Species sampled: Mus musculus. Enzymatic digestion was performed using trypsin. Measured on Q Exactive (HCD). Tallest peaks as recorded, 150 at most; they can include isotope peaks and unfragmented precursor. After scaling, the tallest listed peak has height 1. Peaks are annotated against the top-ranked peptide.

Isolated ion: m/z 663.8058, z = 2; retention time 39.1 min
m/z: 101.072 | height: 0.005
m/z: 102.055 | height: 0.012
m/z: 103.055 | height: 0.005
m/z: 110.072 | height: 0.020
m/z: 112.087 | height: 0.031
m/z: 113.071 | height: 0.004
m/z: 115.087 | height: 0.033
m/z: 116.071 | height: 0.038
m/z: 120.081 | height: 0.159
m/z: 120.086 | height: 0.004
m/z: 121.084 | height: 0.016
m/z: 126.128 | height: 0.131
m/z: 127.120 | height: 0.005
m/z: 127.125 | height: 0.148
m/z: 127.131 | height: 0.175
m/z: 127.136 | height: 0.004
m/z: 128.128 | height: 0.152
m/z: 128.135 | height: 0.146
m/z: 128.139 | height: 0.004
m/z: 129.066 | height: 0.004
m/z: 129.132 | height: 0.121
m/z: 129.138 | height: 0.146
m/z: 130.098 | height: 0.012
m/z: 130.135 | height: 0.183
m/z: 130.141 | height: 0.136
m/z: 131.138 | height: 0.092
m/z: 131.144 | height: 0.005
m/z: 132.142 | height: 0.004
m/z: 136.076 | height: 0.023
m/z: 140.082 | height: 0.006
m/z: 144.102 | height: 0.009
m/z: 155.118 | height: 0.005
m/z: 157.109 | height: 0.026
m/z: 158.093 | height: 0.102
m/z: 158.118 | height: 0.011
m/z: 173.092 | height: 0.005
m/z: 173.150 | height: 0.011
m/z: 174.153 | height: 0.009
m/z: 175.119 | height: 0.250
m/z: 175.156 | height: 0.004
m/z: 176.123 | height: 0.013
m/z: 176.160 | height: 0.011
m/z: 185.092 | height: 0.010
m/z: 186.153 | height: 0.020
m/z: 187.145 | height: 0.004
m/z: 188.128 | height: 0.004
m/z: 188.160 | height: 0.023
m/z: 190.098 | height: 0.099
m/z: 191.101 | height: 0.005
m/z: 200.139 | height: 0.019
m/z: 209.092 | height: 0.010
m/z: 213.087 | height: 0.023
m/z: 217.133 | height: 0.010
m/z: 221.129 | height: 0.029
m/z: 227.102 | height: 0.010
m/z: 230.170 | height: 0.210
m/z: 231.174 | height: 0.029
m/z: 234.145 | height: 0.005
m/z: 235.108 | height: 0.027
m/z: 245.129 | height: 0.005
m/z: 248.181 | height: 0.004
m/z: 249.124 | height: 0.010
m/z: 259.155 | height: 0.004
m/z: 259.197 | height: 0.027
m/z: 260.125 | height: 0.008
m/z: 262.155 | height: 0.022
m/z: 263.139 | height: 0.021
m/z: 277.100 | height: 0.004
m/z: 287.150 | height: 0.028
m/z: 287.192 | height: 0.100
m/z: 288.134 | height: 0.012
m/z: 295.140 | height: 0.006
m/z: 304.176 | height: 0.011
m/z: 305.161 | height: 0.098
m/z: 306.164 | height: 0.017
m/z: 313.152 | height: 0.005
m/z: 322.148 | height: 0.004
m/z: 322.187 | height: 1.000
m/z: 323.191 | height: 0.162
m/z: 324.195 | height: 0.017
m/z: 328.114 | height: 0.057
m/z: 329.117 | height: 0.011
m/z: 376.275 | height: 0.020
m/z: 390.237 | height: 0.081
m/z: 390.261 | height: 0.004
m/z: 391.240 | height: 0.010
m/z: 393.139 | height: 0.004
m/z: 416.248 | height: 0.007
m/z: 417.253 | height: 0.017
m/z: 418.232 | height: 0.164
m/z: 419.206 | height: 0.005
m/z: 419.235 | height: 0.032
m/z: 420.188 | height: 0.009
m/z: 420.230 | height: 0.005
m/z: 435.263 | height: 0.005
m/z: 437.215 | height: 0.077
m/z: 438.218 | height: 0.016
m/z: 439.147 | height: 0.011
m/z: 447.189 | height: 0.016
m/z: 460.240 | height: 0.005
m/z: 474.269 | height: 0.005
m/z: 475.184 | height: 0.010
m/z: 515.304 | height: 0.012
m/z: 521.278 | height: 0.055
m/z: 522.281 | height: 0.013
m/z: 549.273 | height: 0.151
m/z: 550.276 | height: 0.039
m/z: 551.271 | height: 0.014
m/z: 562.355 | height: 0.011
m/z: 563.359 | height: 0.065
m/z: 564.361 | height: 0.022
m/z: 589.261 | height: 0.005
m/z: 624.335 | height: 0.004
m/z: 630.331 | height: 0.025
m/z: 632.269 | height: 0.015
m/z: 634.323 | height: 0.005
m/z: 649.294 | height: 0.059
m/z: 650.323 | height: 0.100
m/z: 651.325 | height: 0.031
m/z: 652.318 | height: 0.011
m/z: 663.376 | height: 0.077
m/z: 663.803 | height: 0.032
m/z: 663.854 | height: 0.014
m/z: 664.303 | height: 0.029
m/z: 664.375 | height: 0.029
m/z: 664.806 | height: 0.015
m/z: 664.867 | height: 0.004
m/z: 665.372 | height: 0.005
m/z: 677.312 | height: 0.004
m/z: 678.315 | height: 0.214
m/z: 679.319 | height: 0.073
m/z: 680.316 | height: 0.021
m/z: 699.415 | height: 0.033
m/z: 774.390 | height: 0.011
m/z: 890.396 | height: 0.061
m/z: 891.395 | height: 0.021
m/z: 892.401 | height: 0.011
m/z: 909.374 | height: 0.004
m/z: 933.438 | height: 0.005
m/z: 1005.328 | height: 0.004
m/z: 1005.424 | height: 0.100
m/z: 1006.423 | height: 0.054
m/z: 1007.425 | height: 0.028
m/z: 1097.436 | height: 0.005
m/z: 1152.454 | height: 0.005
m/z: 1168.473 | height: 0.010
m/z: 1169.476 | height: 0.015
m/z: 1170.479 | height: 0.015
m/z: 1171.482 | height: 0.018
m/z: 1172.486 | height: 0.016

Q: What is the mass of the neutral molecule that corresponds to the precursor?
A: Taking the proton mass 1.00728 off the m/z and then multiplying by 2 gives 1325.597 Da.

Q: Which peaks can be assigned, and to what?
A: 175.119 -> y1, 322.187 -> y2, 437.215 -> y3, 649.294 -> y5, 909.374 -> y7, 287.192 -> b1, 418.232 -> b2, 549.273 -> b3, 678.315 -> b4, 890.396 -> b6, 1005.424 -> b7, 157.109 -> y1-H2O, 158.093 -> y1-NH3, 304.176 -> y2-H2O, 305.161 -> y2-NH3, 419.206 -> y3-H2O, 420.188 -> y3-NH3, 632.269 -> y5-NH3, 259.197 -> a1, 390.237 -> a2, 521.278 -> a3, 650.323 -> a4, 663.803 -> parent^2, 185.092 -> int. PD-CO, 209.092 -> int. EP-H2O, 213.087 -> int. PD, 227.102 -> int. EP, 328.114 -> int. PDD, 475.184 -> int. PDDF, 102.055 -> immonium E, 112.087 -> immonium R-NH3, 120.081 -> immonium F, 230.170 -> whole tag, 126.128 -> reporter ion, 127.120 -> reporter ion, 127.125 -> reporter ion, 127.131 -> reporter ion, 127.136 -> reporter ion, 128.128 -> reporter ion, 128.135 -> reporter ion, 128.139 -> reporter ion, 129.132 -> reporter ion, 129.138 -> reporter ion, 130.135 -> reporter ion, 130.141 -> reporter ion, 131.138 -> reporter ion, 131.144 -> reporter ion, 121.084 -> immonium F 13C, 132.142 -> reporter ion 13C, 176.123 -> y1 13C, 231.174 -> whole tag 13C, 306.164 -> y2-NH3 13C, 323.191 -> y2 13C, 324.195 -> y2 13C2, 329.117 -> int. PDD 13C, 391.240 -> a2 13C, 419.235 -> b2 13C, 438.218 -> y3 13C, 522.281 -> a3 13C, 550.276 -> b3 13C, 651.325 -> a4 13C, 664.303 -> parent^2 13C, 664.806 -> parent^2 13C2, 679.319 -> b4 13C, 680.316 -> b4 13C2, 891.395 -> b6 13C, 892.401 -> b6 13C2, 1006.423 -> b7 13C, 1007.425 -> b7 13C2

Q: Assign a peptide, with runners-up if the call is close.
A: [TMT6plex]-GMMEPDDFR
Match confidence: 99%
Lower-ranked matches: n/a

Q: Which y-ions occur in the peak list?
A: y1, y2, y3, y5 and y7.

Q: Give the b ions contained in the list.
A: b1, b2, b3, b4, b6 and b7.

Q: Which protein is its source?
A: Alpha-actinin-3 (Actn3, O88990), residues 777 to 785.

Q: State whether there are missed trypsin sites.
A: Missed sites: 0.